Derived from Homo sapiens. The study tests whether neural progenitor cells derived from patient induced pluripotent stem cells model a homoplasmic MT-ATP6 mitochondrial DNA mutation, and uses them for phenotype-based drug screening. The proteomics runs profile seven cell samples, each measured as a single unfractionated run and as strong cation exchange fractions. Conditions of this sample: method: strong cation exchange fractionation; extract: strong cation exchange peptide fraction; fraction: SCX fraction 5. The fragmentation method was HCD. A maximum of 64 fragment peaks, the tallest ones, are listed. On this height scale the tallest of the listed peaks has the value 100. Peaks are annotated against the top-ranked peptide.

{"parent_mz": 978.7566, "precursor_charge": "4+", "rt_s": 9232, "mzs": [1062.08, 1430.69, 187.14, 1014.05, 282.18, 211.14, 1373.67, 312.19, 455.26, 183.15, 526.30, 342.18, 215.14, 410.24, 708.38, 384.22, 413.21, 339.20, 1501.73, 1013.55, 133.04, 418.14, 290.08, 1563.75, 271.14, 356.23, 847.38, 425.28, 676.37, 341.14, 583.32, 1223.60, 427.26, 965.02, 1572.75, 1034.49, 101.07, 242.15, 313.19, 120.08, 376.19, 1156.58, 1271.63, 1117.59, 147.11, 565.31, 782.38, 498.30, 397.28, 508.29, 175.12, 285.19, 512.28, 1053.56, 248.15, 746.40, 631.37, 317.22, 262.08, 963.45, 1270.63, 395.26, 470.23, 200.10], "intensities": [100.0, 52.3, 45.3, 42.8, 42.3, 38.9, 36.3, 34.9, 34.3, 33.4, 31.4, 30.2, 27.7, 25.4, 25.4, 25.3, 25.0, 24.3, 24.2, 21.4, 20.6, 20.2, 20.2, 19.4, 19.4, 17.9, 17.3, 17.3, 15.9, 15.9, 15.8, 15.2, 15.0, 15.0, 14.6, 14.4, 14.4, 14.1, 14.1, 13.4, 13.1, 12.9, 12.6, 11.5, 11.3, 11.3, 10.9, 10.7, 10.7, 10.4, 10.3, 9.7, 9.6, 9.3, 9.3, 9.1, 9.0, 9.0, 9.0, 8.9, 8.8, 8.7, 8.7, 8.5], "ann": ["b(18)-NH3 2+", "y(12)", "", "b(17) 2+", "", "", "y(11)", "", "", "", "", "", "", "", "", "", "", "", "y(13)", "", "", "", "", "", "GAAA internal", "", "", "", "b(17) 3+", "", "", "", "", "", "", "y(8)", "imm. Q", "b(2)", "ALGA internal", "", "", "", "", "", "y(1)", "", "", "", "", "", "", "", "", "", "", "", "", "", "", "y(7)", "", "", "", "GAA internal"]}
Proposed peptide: IQGHEPRIADLRERQRALGAAAAGPELAELQEMWK as its M+1 isotope - medium; else IQGHEPRIADLRERQ(+0.98)RALGAAAAGPELAELQEMWK - very low
Either deamidation, or the instrument picked a heavier isotope.
Protein: Spectrin beta chain, non-erythrocytic 2 (SPTBN2, O15020)
Species: Homo sapiens
Neutral mass: 3910.997 Da (M+1 peak)